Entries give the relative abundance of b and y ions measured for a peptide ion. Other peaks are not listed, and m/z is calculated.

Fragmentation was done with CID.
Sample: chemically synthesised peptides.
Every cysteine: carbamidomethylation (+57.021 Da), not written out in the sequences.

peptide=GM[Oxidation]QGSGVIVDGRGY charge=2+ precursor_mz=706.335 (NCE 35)
239.103 4 y2
333.123 6 b3
390.144 3 b4
395.204 1 y3
452.225 38 y4
477.176 5 b5
534.198 6 b6
567.252 88 y5
587.288 27 b12^2
604.307 34 y12^2
615.798 20 b13^2
633.266 38 b7
666.321 77 y6
677.825 18 y13^2
746.350 24 b8
779.405 100 y7
845.419 31 b9
878.473 9 y8
935.495 23 y9
960.445 24 b10
1017.467 3 b11
1022.527 11 y10
1079.548 23 y11
1207.607 17 y12

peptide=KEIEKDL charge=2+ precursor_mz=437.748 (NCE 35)
132.102 4 y1
247.129 30 y2
258.145 13 b2
371.229 22 b3
372.200 100 b6^2
375.224 26 y3
500.271 22 b4
504.266 22 y4
617.350 70 y5
628.366 52 b5
743.393 13 b6
746.393 100 y6

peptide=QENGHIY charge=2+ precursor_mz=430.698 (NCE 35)
182.081 100 y1
245.126 5 y4^2
258.108 15 b2
283.620 4 b5^2
295.165 40 y2
302.148 37 y5^2
340.162 57 b6^2
372.151 15 b3
489.246 33 y4
566.232 24 b5
603.289 51 y5
679.316 19 b6
732.331 3 y6

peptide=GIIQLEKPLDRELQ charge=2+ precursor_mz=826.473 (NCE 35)
284.197 2 b3
412.255 7 b4
440.269 1 b8^2
499.785 3 y8^2
525.340 12 b5
545.304 39 y4
564.306 1 y9^2
620.848 5 y10^2
632.375 5 b11^2
654.382 19 b6
660.331 10 y5
684.878 7 y11^2
696.896 16 b12^2
741.420 26 y12^2
753.438 70 b13^2
773.415 6 y6
782.477 8 b7
870.468 100 y7
879.530 1 b8
992.614 5 b9
998.563 36 y8
1107.641 29 b10
1127.605 30 y9
1240.690 15 y10
1263.742 3 b11
1368.748 4 y11
1392.785 4 b12
1505.869 7 b13

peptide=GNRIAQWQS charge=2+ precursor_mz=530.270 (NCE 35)
234.108 6 y2
328.173 6 b3
413.720 5 b7^2
420.188 24 y3
441.257 9 b4
477.749 100 b8^2
501.759 3 y8^2
512.294 32 b5
548.246 12 y4
619.283 5 y5
640.353 37 b6
732.367 5 y6
826.432 19 b7

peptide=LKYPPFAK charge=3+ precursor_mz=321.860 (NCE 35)
109.579 33 y2^2
147.113 20 y1
183.113 7 y3^2
203.128 2 b3^2
218.150 25 y2
231.639 10 y4^2
242.186 21 b2
251.655 16 b4^2
280.166 18 y5^2
300.181 34 b5^2
361.697 92 y6^2
365.218 100 y3
373.715 25 b6^2
405.250 26 b3
409.234 8 b7^2
425.745 89 y7^2
462.271 75 y4
502.302 39 b4
559.324 3 y5
599.355 1 b5